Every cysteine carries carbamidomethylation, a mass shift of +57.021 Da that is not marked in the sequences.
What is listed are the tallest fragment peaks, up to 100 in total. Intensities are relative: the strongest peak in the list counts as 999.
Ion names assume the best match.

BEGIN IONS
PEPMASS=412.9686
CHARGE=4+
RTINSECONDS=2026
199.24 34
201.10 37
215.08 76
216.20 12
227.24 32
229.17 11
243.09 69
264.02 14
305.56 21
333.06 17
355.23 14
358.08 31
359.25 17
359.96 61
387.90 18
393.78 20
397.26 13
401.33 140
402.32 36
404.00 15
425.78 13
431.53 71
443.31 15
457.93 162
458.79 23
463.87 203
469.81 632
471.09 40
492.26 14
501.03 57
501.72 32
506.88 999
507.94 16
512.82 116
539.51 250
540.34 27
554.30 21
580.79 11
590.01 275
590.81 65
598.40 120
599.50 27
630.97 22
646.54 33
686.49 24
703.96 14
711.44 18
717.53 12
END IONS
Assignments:
| m/z | ion |
|---|---|
| 401.33 | y6++ |
| 457.93 | y7++ +L |
| 539.51 | y8++ +Y |
| 590.01 | y9++ +T |
| 469.81 | y11+++ +DL |
| 512.82 | y12+++ +E |
| 243.09 | b2+ +IE |
| 358.08 | b3+ +D |
| 471.09 | b4+ +L |
| 686.49 | b11++ |
| 554.30 | b5-H2O+ |
| 215.08 | a2+ |
| 463.87 | y11-H2O+++ or y11-NH3+++ |
Peptide: IEDLTYLHRMVMK, probability 99%
PTMs: none | Formula: C73H121N19O20S2 | Calculated mass: 1647.8477 Da | Precursor mass error: -1.4 ppm | Matched intensity: 51% | Bonds covered: 8 of 12 | Source protein: UPF0435 protein YfkK (yfkK, O35019) | Residues: 38-50 | Precursor neutral mass: 1647.845 Da

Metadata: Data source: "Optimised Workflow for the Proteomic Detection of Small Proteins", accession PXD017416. Sample species: Bacillus subtilis subsp. subtilis str. 168. Recorded for this sample: strain: 168 trp+; material: cells (intracellular proteins); extract: Lys-C digest; method: LTQ Orbitrap Elite, CID. Fragmentation | CID. Fragment tolerance: 0.5 m/z.